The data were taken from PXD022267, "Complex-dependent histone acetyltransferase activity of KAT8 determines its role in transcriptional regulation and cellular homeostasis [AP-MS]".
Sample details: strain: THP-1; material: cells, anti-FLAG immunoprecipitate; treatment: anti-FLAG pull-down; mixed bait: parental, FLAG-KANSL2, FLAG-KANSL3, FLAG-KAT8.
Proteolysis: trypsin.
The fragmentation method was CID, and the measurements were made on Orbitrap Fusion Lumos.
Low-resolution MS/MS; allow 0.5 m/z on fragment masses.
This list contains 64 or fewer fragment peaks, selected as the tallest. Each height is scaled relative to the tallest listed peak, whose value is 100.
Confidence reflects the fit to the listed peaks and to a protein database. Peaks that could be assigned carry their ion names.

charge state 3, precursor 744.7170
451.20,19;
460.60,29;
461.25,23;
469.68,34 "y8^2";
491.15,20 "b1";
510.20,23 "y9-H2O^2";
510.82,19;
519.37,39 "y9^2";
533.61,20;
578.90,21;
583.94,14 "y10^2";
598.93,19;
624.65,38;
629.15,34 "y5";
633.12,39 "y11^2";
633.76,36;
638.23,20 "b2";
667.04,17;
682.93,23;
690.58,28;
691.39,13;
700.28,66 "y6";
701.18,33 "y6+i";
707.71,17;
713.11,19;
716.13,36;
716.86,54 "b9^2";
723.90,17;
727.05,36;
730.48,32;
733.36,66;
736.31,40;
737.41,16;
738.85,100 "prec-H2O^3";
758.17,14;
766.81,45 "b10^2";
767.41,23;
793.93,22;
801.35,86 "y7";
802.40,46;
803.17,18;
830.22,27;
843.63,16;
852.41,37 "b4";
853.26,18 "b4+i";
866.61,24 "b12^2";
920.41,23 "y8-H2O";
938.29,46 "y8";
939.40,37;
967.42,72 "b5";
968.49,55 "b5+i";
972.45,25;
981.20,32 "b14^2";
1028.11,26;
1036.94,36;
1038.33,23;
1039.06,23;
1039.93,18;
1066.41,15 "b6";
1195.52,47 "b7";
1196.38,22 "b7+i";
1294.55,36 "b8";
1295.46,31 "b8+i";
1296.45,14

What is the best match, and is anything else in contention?
[+304.2071]-WFVDDVEVHTAQTQPR (99%)

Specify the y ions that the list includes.
y5, y6, y7, y8, y9, y10 and y11.